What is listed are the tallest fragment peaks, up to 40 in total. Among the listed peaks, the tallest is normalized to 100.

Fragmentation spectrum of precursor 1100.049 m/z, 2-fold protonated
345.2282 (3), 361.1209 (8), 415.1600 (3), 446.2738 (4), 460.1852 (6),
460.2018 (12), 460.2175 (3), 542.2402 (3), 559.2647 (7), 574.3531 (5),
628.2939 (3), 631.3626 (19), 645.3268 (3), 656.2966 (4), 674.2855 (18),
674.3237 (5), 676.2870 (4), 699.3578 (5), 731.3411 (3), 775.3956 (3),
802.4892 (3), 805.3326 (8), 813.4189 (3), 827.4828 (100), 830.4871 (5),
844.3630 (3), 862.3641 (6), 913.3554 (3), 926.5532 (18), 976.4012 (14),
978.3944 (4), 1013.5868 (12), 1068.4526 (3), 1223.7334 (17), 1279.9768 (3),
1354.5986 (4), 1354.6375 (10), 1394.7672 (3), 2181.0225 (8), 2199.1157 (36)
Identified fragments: y3 345.2282, b3 361.1209, y4 446.2738, b4 460.1852, b5 559.2647, y7 631.3626, b6 674.2855, b7 805.3326, y9 827.4828, b8 862.3641, y10 926.5532, b9 976.4012, y11 1013.5868, y13 1223.7334, b13-H2O 1354.5986, y15 1394.7672, prec 2199.1157
Potential peptides:
  [Carbamidomethyl]-GMDVVDMGNPLSVPVGGATLGR: 70%
  another sequence or form: 30%

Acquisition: Material from Arabidopsis thaliana was analysed. Sample conditions: material: seedlings; time: 10 days; extract: anti-GFP immunoprecipitation. The enzyme used for digestion was trypsin. Fragmentation by CID; spectra measured on timsTOF Pro.